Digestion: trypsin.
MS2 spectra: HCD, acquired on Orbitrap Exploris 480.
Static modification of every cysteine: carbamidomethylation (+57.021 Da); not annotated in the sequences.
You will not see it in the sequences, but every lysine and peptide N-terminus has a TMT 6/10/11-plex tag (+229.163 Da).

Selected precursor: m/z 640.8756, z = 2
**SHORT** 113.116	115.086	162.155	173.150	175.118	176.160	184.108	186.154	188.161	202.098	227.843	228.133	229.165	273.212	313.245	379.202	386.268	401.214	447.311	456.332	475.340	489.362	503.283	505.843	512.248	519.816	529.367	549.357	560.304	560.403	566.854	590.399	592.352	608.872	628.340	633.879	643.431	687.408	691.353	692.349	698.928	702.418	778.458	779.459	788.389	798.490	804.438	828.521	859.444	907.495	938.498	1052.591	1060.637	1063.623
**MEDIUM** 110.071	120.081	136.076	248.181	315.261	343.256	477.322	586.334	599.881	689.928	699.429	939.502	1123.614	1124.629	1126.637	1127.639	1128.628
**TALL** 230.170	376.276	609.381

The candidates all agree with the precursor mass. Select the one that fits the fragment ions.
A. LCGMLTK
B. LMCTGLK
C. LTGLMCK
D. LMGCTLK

Option A: LCGMLTK. Matched fragment ions of the b and y series: 10 for A, 4 for B, 3 for C and 6 for D.

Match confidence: confident, 98%
Assigned peaks:
230.17 → tag ion
315.26 → a1
343.26 → b1
376.28 → y1
477.32 → y2
503.28 → b2
560.30 → b3
590.40 → y3
691.35 → b4
778.46 → y5
804.44 → b5
938.50 → y6